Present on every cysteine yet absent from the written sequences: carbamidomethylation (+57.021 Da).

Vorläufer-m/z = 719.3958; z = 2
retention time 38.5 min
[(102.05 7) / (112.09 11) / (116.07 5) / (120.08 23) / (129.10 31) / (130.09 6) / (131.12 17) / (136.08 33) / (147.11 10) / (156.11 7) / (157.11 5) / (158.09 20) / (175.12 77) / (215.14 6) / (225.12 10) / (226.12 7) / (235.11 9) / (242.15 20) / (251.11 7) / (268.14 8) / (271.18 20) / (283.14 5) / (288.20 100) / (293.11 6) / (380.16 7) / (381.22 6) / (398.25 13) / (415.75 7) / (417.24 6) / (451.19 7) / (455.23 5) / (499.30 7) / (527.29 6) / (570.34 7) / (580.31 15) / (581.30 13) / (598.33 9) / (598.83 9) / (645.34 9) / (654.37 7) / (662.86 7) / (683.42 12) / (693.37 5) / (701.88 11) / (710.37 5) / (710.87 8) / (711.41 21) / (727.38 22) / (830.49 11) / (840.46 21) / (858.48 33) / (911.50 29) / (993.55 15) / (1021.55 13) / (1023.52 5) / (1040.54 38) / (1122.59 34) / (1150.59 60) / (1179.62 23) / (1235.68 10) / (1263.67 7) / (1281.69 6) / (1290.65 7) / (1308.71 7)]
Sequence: LQREALFYELR, probability 0.99
Modified residues: none; Formula: C66H104N18O18; Monoisotopic mass: 1436.7776 Da; Backbone bonds with an ion: 10 of 10; Observed mass: 1436.777 Da; Stretches of unproven order: none
Identified fragments:
- y2, 288.20
- y1, 175.12
- b9, 1150.59
- y8, 1040.54
- a9, 1122.59
- imm(Y), 136.08
- b7, 858.48
- y7, 911.50
- imm(F), 120.08
- y9-NH3, 1179.62
- y5, 727.38
- y6, 840.46
- b6, 711.41
- y1-NH3, 158.09
- b2, 242.15
- y2-NH3, 271.18
- a8, 993.55
- y4, 580.31
- b8, 1021.55
- b5-NH3, 581.30
- b3, 398.25
- a6, 683.42
- imm(R-NH3), 112.09
- a7, 830.49
- a10, 1235.68
- b2-NH3, 225.12
- y9²⁺, 598.83
- b5, 598.33
- precursor-NH3²⁺, 710.87
- y10²⁺, 662.86
- a5, 570.34
- b10, 1263.67
- imm(E), 102.05
- a4, 499.30
- b3-NH3, 381.22
- int. YE, 293.11
- y3, 417.24
- b4, 527.29
- y1-H2O, 157.11
- y8-NH3, 1023.52

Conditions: Fragmentation was done with HCD. Origin: chemical peptide synthesis.